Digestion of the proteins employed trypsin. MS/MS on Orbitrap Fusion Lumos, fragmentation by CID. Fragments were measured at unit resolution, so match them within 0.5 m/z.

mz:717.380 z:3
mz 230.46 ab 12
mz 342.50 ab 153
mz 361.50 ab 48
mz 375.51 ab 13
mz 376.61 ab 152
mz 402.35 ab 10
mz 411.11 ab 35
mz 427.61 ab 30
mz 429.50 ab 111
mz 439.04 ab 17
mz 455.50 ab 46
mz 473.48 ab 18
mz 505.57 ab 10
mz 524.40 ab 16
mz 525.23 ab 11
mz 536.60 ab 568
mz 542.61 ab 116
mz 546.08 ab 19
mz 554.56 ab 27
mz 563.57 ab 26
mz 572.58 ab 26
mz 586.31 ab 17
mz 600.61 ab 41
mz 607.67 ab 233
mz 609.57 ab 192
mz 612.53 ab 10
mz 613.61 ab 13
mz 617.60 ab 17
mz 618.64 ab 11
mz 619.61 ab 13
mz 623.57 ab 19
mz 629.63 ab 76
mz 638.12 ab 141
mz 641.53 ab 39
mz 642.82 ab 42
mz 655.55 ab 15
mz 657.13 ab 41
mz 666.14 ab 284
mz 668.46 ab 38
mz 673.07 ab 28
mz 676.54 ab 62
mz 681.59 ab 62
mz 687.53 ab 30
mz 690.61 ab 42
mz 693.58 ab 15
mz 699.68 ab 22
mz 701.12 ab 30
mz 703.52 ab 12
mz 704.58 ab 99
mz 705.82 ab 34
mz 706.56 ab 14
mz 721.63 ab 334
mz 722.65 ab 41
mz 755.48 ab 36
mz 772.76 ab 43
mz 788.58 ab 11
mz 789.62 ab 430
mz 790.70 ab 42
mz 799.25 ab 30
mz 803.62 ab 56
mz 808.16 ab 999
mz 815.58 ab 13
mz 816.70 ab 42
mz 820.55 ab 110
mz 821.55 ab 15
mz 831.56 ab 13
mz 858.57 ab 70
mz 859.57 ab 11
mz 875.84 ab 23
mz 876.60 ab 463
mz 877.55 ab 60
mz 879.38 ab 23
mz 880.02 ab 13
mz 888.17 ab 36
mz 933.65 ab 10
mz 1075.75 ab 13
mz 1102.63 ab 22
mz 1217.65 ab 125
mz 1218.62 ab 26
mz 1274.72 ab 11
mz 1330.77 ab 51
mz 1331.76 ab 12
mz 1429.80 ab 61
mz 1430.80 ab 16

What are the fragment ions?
{"y(1)": 376.61, "y(2)": 536.60, "y(3)": 607.67, "y(4)": 721.63, "y(4)^2": 361.50, "y(5)": 820.55, "y(5)^2": 411.11, "y(9)^2": 638.12, "y(10)^2": 681.59, "b(3)": 563.57, "b(4)": 676.54, "b(5)": 789.62, "b(6)": 876.60, "b(8)": 1102.63, "b(9)": 1217.65, "b(9)^2": 609.57, "b(10)": 1330.77, "b(10)^2": 666.14, "b(11)": 1429.80, "b(12)^2": 772.76, "b(13)^2": 808.16, "b(14)^2": 888.17, "y(4)-NH3": 704.58, "y(5)-NH3": 803.62, "b(6)-H2O": 858.57, "b(9)-H2O^2": 600.61, "b(10)-H2O^2": 657.13, "b(13)-H2O^2": 799.25, "y(4)+i": 722.65, "b(5)+i": 790.70, "y(5)+i": 821.55, "b(6)-H2O+i": 859.57, "b(6)+i": 877.55, "b(9)+i": 1218.62, "b(10)+i": 1331.76, "b(11)+i": 1430.80}

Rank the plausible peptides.
[TMT6plex]-GM[Oxidation]ELLSPEDLVNAC[Carbamidomethyl]K[TMT6plex] (confidence 0.99)

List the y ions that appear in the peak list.
y1, y2, y3, y4, y5, y9 and y10.

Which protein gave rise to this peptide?
Vacuolar protein-sorting-associated protein 36 (VPS36, Q86VN1), residues 278 to 292.